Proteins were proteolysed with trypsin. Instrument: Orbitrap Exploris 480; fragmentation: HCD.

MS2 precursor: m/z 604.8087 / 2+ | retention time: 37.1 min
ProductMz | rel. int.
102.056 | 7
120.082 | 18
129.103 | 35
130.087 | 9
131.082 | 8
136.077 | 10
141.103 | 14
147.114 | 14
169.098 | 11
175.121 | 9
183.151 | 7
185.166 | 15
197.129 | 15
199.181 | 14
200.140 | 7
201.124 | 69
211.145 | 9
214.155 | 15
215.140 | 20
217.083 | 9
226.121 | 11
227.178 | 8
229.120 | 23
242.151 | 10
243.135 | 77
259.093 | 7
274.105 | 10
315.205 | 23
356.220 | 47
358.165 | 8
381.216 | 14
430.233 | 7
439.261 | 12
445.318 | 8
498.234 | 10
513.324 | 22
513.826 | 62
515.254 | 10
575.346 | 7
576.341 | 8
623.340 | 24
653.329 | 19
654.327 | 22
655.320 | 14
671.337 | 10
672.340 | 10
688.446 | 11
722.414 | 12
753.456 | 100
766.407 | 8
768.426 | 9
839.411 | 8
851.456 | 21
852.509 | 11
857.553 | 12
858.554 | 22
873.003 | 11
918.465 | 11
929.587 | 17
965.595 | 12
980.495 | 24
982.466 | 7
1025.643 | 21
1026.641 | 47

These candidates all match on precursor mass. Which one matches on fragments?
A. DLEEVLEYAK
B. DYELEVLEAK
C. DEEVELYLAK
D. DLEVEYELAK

A, that is, DLEEVLEYAK. Matched fragment ions of the b and y series: 8 for A, 1 for B, 1 for C and 6 for D.

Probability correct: 99%
Ion assignments: 102.056 Imm-E; 129.103 y1-H2O; 130.087 y1-NH3; 136.077 Imm-Y; 147.114 y1; 200.140 y2-H2O; 201.124 a2; 229.120 b2; 358.165 b3; 381.216 y3; 623.340 y5; 722.414 y6; 851.456 y7; 980.495 y8
Further peaks fit a co-eluting peptide: QLSADVGIPAGLIELGKK (3+), giving 242.151 b2; 445.318 y4; 671.337 b7; 857.553 y8; 1025.643 y10